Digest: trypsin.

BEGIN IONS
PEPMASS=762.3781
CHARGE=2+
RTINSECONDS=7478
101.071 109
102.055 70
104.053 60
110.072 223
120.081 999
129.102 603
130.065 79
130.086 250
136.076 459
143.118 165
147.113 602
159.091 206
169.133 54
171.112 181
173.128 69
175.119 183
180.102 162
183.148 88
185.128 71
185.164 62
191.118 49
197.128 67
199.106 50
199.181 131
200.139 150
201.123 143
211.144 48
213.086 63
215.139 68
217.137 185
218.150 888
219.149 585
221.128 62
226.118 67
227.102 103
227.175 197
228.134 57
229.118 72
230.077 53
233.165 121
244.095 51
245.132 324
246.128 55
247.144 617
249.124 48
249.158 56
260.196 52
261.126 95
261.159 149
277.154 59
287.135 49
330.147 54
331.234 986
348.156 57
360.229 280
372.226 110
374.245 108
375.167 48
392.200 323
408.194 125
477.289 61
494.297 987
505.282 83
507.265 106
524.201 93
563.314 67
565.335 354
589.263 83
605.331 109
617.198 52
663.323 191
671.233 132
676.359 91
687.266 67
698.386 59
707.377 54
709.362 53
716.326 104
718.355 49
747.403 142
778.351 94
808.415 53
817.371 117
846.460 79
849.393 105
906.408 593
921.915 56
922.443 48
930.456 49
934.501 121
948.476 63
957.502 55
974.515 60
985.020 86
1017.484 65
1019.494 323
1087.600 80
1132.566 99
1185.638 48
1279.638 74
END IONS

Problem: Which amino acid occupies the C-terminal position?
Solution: The residue is lysine (K).

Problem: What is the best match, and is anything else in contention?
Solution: VFLM(ox)SLTC(triox)AYLAK
How sure: 90%

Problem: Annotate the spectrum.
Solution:
| m/z | ion |
|---|---|
| 104.053 | immonium M |
| 120.081 | immonium F |
| 129.102 | y1-H2O |
| 130.086 | y1-NH3 |
| 136.076 | immonium Y |
| 147.113 | y1 |
| 185.128 | int LA |
| 197.128 | int LT-H2O |
| 200.139 | y2-H2O |
| 201.123 | y2-NH3 |
| 215.139 | int LT |
| 218.150 | y2 |
| 219.149 | a2 |
| 233.165 | int FL-CO |
| 247.144 | b2 |
| 249.158 | int YL-CO |
| 261.126 | int LM(ox) |
| 261.159 | int FL |
| 277.154 | int YL |
| 330.147 | int LM(ox)S-H2O |
| 331.234 | y3 |
| 348.156 | int LM(ox)S |
| 360.229 | b3 |
| 408.194 | int FLM(ox) |
| 494.297 | y4 |
| 507.265 | b4 |
| 565.335 | y5 |
| 707.377 | b6 |
| 716.326 | y6 |
| 808.415 | b7 |
| 817.371 | y7 |
| 930.456 | y8 |
| 1017.484 | y9 |